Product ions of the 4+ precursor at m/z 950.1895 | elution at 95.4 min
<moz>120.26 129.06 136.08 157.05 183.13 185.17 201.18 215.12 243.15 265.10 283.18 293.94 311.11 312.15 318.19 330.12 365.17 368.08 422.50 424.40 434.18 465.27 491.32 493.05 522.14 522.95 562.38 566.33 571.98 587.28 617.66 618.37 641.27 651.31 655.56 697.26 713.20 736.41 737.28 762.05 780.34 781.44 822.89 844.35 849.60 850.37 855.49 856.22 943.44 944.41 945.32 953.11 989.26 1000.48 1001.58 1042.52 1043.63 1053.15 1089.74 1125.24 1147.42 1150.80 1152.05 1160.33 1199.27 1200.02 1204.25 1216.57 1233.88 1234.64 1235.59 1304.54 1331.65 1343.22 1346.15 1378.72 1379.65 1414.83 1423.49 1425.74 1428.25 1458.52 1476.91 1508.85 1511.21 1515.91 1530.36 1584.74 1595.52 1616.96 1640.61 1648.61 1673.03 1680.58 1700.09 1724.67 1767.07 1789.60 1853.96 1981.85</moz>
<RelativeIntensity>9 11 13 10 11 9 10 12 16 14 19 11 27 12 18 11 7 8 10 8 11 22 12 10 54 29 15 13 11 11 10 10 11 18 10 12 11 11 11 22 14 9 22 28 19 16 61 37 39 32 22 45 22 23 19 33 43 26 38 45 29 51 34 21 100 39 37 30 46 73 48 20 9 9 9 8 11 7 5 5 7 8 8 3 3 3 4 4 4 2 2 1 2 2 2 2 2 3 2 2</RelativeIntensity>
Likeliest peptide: TPTHEMFVGFSPS[Phospho]PVAQPHSSAGLNVDFESVFGNK, toss-up; TPTHEMFVGFSPSPVAQPHS[Phospho]SAGLNVDFESVFGNK, long shot; TPTHEMFVGFSPSPVAQPHSS[Phospho]AGLNVDFESVFGNK, long shot
Same sequence; the site is what is uncertain.
Peaks accounted for, taking the likeliest candidate:
| m/z | ion |
|---|---|
| 318.19 | y3 |
| 465.27 | y4 |
| 651.31 | y6 |
| 780.34 | y7 |
| 1042.52 | y9 |
| 1425.74 | y13 |
| 953.11 | y18^2+ |
| 1150.80 | y22^2+ |
| 855.49 | y24^3+ |
| 1428.25 | y27^2+ |
| 1616.96 | y30^2+ |
| 566.33 | b5 |
| 697.26 | b6 |
| 844.35 | b7 |
| 943.44 | b8 |
| 1000.48 | b9 |
| 617.66 | b11^2+ |
| 1331.65 | b12 |
| 1378.72 | b26^2+ |
| 129.06 | y1-H2O |
| 243.15 | y2-H2O |
| 1043.63 | y20-H2O^2+ |
| 1379.65 | y27-H3PO4^2+ |
| 1216.57 | b11-H2O |
| 1147.42 | b10 or b33-H3PO4^3+ |
| 1233.88 | y23^2+ or y24-H3PO4^2+ |
| 781.44 | y7 isotope |

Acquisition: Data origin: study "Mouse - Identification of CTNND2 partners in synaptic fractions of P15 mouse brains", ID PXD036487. The sample was prepared from Mus musculus. Experimental condition: strain: Swiss; material: brain synaptic membrane fraction; time: postnatal day 15. Digested with trypsin. The instrument was Orbitrap Fusion, and the fragmentation method was HCD. Fragments were measured at unit resolution, so match them within 0.5 m/z.